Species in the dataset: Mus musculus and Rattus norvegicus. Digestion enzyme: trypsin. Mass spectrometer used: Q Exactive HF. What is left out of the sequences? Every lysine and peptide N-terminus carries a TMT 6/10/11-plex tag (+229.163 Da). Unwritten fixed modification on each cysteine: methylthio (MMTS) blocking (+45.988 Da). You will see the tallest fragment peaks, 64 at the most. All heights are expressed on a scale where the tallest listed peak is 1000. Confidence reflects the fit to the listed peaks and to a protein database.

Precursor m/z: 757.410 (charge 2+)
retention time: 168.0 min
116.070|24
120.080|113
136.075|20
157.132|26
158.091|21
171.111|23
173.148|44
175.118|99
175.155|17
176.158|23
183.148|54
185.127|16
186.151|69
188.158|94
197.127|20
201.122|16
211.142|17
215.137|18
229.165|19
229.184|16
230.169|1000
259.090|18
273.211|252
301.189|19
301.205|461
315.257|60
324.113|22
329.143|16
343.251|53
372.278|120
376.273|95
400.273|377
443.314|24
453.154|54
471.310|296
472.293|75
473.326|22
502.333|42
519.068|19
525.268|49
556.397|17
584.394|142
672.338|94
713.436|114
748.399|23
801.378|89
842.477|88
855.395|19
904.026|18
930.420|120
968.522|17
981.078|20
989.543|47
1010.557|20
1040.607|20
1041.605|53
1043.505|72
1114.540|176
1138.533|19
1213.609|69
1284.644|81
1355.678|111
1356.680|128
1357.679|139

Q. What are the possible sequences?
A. AVAIEEFCK (99%)

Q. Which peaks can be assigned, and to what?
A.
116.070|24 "?"
120.080|113 "imm F"
136.075|20 "?"
157.132|26 "internal AI-CO"
158.091|21 "?"
171.111|23 "internal VA"
173.148|44 "?"
175.118|99 "?"
175.155|17 "?"
176.158|23 "?"
183.148|54 "?"
185.127|16 "internal AI"
186.151|69 "?"
188.158|94 "?"
197.127|20 "?"
201.122|16 "?"
211.142|17 "?"
215.137|18 "?"
229.165|19 "?"
229.184|16 "?"
230.169|1000 "tag ion"
259.090|18 "internal EE"
273.211|252 "a1"
301.189|19 "?"
301.205|461 "b1"
315.257|60 "?"
324.113|22 "?"
329.143|16 "?"
343.251|53 "?"
372.278|120 "a2"
376.273|95 "y1"
400.273|377 "b2"
443.314|24 "a3"
453.154|54 "?"
471.310|296 "b3"
472.293|75 "?"
473.326|22 "?"
502.333|42 "?"
519.068|19 "?"
525.268|49 "y2"
556.397|17 "a4"
584.394|142 "b4"
672.338|94 "y3"
713.436|114 "b5"
748.399|23 "precursor-H2O²⁺"
801.378|89 "y4"
842.477|88 "b6"
855.395|19 "?"
904.026|18 "?"
930.420|120 "y5"
968.522|17 "?"
981.078|20 "?"
989.543|47 "b7"
1010.557|20 "?"
1040.607|20 "?"
1041.605|53 "?"
1043.505|72 "y6"
1114.540|176 "y7"
1138.533|19 "b8"
1213.609|69 "y8"
1284.644|81 "?"
1355.678|111 "?"
1356.680|128 "?"
1357.679|139 "?"

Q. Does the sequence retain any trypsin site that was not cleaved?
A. Missed cleavages: none.

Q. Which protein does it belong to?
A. Palmitoyl-protein thioesterase ABHD10, mitochondrial (Abhd10, Q5I0K5, Rattus norvegicus), residues 84 to 92.

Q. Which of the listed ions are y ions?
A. y1, y2, y3, y4, y5, y6, y7 and y8.